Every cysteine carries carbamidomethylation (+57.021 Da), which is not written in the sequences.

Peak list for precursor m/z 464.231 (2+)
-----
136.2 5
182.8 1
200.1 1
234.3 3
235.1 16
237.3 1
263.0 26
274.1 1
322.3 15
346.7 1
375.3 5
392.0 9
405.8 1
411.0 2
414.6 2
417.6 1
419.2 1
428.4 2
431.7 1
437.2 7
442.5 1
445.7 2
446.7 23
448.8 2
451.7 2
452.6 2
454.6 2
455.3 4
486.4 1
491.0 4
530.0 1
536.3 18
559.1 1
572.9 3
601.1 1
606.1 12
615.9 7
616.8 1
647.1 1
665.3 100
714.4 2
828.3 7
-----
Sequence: VYEVDFR
Match probability: 99%
Formula: C43H62N10O13
Calculated monoisotopic mass: 926.4498 Da
Residues the ladder does not order: F6-R7
Peak assignments:
136.2  imm(Y)
235.1  a2
263.0  b2
322.3  y2
392.0  b3
414.6  y6(2+)
437.2  y3
455.3  prec-H2O(2+)
491.0  b4
536.3  y4
606.1  b5
665.3  y5
828.3  y6

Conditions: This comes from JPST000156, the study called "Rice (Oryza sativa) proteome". The sample was taken from Oryza sativa. Conditions of this sample: material: undifferentiated cultured cells; extract: tryptic digest; fraction: SCX flow-through. The digestion used trypsin. Spectra were acquired by CID fragmentation; the instrument was LTQ Orbitrap. Fragment masses are of low resolution, good to about 0.5 m/z.